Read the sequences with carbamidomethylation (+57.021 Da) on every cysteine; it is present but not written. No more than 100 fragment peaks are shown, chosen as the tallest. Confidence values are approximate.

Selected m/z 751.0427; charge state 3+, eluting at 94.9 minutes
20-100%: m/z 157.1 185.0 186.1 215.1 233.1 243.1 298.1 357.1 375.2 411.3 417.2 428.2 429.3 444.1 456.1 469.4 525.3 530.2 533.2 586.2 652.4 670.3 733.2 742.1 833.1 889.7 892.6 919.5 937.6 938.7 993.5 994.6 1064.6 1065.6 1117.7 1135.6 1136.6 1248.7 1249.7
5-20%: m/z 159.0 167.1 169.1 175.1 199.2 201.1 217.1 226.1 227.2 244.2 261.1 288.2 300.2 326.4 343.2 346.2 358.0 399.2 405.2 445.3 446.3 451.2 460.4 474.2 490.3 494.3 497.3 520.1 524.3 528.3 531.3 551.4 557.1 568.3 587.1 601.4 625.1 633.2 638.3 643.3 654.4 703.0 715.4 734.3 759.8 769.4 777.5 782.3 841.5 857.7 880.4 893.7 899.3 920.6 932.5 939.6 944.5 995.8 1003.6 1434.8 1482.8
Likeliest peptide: EMNVLTEWLAATDMELTKR (confidence 0.99)
Mods: none
Precursor mass error: +1.7 ppm
Matched intensity: 40%
Backbone bonds with an ion: 12 of 18
Order taken from the database: E1-M2, T6-E7, M14-K18
Fragment assignments:
- y1-H2O, 157.1
- immonium W, 159.0
- y1, 175.1
- a2, 233.1
- b2-H2O, 243.1
- b2, 261.1
- b3-H2O, 357.1
- b3-H2O 13C, 358.0
- b3, 375.2
- y11+++, 417.2
- b4, 474.2
- y8++, 497.3
- y10++, 568.3
- y11++, 625.1
- b6-H2O, 670.3
- y6, 777.5
- y14++, 833.1
- y15++, 889.7
- y7, 892.6
- y8, 993.5
- y8 13C, 994.6
- b8, 1003.6
- y9, 1064.6
- y9 13C, 1065.6
- y10, 1135.6
- y10 13C, 1136.6
- y11, 1248.7
- y11 13C, 1249.7
- y12, 1434.8

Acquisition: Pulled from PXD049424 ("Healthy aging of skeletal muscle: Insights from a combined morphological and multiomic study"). Derived from Homo sapiens. Sample details: material: skeletal muscle biopsy; clinical group: healthy (no neuromuscular disorder); extract: whole tissue protein lysate, tryptic digest. Digestion of the proteins employed trypsin. Fragmentation by HCD; spectra measured on Orbitrap Fusion Lumos. Fragment m/z values are accurate only to about 0.5.